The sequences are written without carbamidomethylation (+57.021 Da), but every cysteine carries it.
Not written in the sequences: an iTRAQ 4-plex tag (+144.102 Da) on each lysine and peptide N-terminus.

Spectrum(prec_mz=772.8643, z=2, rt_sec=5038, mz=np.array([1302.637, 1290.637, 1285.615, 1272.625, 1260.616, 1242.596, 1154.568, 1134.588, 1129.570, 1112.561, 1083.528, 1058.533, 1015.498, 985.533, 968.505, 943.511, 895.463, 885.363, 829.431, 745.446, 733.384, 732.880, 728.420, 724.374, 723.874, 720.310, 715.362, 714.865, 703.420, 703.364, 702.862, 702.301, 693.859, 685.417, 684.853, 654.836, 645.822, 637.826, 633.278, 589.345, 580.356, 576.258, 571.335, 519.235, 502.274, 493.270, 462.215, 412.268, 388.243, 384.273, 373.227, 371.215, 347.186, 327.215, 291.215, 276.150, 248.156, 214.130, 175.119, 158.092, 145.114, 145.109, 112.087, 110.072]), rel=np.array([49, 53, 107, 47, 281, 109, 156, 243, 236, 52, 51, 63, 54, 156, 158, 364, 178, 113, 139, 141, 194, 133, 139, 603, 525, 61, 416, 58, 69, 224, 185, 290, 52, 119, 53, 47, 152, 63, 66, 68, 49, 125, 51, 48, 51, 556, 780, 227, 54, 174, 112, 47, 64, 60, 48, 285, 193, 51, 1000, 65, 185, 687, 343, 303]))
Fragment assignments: 175.12 is y(1) +R | 388.24 is y(3) +GR | 745.45 is y(6) +PFL | 373.23 is y(6)++ | 276.15 is b(1) +M | 347.19 is b(2) +A | 462.22 is b(3) +D | 519.24 is b(4) +G | 576.26 is b(5) +G | 633.28 is b(6) +G | 158.09 is y(1)-NH3 | 371.22 is y(3)-NH3 | 728.42 is y(6)-NH3 | 985.53 is y(10)-H3PO4 | 493.27 is y(10)-H3PO4++ | 702.30 is b(7)-H3PO4 | 1272.63 is b(12)-H3PO4 | 248.16 is a(1) | 723.87 is precursor-H3PO4++ | 214.13 is int GR | 327.22 is int LGR | 571.34 is int PFLGR | 112.09 is imm(R-NH3) | 145.11 is intact tag | 724.37 is precursor-H3PO4++ M+1
Candidates, best first:
1. MADGGGS[Phospho]PFLGRR, probability 0.99
Calculated mass: 1543.7088 Da | Error: +3.4 ppm | Matched intensity: 55% | Backbone bonds with an ion: 9 of 12 | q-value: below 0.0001 | Source protein: Vinexin (Sorbs3, Q9R1Z8) | Observed mass: 1543.714 Da | Order not shown by the fragments: P8-L10, G11-R12

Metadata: The sample originates from Mus musculus. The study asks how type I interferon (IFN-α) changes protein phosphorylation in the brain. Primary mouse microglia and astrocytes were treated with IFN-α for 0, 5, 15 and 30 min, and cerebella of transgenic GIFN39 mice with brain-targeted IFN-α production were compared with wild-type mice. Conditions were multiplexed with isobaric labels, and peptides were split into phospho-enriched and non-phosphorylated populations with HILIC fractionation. Sample conditions: material: primary astrocytes; extract: singly phosphorylated peptides; fraction: 2. Proteolytic enzyme: trypsin. Recorded on Q Exactive.